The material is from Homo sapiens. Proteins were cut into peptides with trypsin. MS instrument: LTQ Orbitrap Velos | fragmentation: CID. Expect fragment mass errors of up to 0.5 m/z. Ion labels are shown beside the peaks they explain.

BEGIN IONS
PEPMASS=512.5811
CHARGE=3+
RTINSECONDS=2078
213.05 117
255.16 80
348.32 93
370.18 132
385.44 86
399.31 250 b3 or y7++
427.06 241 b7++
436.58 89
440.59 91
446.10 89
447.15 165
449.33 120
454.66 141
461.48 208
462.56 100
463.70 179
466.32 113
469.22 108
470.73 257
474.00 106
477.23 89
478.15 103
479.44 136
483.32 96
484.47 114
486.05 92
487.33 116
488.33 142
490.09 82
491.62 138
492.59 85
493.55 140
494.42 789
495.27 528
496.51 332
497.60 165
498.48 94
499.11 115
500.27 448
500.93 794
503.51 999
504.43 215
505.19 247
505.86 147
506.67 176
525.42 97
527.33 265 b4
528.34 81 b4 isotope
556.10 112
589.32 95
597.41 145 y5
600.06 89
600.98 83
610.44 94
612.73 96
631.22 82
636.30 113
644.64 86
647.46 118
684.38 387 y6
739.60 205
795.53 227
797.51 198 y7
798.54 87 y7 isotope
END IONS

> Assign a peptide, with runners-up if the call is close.
RLEQPDLSSEM(ox)SK
Match confidence: very strong, 98%